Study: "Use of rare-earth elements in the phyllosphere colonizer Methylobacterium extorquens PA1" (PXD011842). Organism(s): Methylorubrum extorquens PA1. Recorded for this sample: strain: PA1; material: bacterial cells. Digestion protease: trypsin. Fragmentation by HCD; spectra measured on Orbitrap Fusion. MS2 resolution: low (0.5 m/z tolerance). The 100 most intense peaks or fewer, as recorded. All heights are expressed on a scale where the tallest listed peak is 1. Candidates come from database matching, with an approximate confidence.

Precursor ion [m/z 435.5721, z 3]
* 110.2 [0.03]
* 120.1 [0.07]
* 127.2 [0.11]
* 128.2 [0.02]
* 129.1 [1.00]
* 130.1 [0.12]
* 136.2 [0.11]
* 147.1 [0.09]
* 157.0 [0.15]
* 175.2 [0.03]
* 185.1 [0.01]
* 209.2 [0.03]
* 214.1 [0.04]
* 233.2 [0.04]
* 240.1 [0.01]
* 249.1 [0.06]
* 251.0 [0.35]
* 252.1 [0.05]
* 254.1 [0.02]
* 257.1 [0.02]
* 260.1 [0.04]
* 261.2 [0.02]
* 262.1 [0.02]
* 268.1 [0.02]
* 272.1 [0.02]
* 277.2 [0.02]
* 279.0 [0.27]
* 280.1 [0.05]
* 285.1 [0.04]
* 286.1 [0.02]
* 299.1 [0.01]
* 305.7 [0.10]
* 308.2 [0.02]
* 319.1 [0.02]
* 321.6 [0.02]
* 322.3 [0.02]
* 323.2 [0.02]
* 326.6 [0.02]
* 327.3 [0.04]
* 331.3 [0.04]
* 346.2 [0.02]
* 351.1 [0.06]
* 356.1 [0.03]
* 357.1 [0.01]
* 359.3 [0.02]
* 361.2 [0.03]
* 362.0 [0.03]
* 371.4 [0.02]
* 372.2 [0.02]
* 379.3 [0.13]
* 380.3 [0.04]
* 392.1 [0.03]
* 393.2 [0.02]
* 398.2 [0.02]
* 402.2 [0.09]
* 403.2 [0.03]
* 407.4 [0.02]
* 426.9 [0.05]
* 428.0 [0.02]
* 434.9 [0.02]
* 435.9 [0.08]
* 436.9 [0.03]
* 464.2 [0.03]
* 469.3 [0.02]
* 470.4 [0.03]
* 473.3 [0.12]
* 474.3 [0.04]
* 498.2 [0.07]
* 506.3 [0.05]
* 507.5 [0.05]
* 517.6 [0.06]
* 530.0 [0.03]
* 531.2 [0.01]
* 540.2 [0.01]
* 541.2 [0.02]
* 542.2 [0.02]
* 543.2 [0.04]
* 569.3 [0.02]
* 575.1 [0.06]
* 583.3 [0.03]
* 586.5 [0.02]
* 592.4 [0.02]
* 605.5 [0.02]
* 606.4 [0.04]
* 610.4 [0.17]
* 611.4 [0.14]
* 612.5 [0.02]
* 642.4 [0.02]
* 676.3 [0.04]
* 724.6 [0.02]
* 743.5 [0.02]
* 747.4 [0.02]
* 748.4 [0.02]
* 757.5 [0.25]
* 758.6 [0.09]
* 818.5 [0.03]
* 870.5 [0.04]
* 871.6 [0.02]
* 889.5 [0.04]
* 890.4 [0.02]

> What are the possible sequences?
GVDYIFHAAALK
How sure: almost certain, 99%

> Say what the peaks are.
[(120.1, "imm. F"), (129.1, "a2 or y1-H2O"), (136.2, "imm. Y"), (147.1, "y1"), (157.0, "b2"), (260.1, "y2"), (272.1, "b3"), (305.7, "y6^2"), (331.3, "y3"), (379.3, "y7^2"), (402.2, "y4"), (403.2, "y4+i"), (473.3, "y5"), (474.3, "y5+i"), (610.4, "y6"), (757.5, "y7"), (758.6, "y7+i"), (870.5, "y8"), (871.6, "y8+i")]